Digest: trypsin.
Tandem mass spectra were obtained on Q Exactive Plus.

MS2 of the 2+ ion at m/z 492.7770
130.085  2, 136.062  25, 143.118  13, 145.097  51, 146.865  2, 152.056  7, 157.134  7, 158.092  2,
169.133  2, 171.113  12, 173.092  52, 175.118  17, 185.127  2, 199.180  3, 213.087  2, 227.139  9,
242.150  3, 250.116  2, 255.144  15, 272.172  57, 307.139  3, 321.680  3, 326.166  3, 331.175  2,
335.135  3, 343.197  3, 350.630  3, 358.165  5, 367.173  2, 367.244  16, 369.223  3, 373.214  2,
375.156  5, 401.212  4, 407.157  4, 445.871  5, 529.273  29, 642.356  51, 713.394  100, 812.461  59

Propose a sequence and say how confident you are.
{"LAASQEIPR": 0.85, "LASAQEIPR": 0.05}

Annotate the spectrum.
175.118,y_1 +R
272.172,y_2 +P
642.356,y_5 +QEI
321.680,y_5++
185.127,b_2 +LA
343.197,b_4 +AS
158.092,y_1-NH3
255.144,y_2-NH3
367.244,y_3-H2O
157.134,a_2

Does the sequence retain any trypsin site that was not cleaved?
No, none.

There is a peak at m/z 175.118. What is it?
That's y_1 at m/z 175.118, in other words the last residue (R), charge 1+.

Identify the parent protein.
Dynein axonemal heavy chain 11 (DNAH11, Q96DT5), residues 112 to 120.

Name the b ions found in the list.
b2 and b4.